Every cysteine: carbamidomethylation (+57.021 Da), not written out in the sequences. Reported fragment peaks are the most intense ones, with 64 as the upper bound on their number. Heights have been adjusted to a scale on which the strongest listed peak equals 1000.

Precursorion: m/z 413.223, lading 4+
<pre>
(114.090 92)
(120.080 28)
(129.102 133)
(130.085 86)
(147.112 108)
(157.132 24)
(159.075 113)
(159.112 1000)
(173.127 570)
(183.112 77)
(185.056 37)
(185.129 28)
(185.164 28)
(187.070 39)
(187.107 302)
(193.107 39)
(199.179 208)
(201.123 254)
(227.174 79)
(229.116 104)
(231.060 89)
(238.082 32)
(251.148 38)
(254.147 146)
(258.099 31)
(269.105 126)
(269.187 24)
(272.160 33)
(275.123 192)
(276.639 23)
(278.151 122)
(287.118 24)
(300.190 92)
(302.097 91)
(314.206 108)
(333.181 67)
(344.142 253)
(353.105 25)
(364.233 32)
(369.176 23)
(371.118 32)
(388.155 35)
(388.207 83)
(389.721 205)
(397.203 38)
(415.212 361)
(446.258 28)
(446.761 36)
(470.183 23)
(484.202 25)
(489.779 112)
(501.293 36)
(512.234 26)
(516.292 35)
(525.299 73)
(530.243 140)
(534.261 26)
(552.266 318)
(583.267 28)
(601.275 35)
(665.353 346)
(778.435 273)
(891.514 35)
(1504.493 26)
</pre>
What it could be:
- SVLDDAASLIIHHMK (confidence 99%)
Modifications: none; Elemental formula: C72H120N20O22S; Cleavages seen: 12 of 14; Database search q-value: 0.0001; Protein match: Histone deacetylase interacting domain-containing protein (TRIADDRAFT_52359, B3RI28); Measured neutral mass: 1648.863 Da; Order not shown by the fragments: S1-V2
Labelled peaks:
* 147.112 = y1
* 278.151 = y2
* 552.266 = y4
* 276.639 = y4++
* 665.353 = y5
* 333.181 = y5++
* 778.435 = y6
* 389.721 = y6++
* 891.514 = y7
* 446.258 = y7++
* 489.779 = y8++
* 525.299 = y9++
* 187.107 = b2
* 300.190 = b3
* 415.212 = b4
* 530.243 = b5
* 601.275 = b6
* 129.102 = y1-H2O
* 130.085 = y1-NH3
* 534.261 = y4-H2O
* 516.292 = y9-H2O++
* 397.203 = b4-H2O
* 512.234 = b5-H2O
* 583.267 = b6-H2O
* 159.112 = a2
* 159.075 = internal AS
* 173.127 = internal SL-CO
* 183.112 = internal SL-H2O
* 187.070 = internal DA
* 199.179 = internal LI-CO
* 201.123 = internal SL
* 227.174 = internal LI
* 229.116 = internal LD
* 231.060 = internal DD
* 251.148 = internal IH
* 254.147 = internal ASL-H2O
* 269.105 = internal HM
* 272.160 = internal ASL
* 275.123 = internal HH
* 302.097 = internal DDA
* 314.206 = internal SLI
* 344.142 = internal LDD
* 364.233 = internal IIH
* 388.207 = internal IHH
* 501.293 = internal IIHH

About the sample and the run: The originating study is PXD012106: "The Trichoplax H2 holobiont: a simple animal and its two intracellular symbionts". Species sampled: Trichoplax sp. H2. The peptides come from proteins digested with trypsin. Peptides were fragmented with HCD and the spectra were recorded on Q Exactive.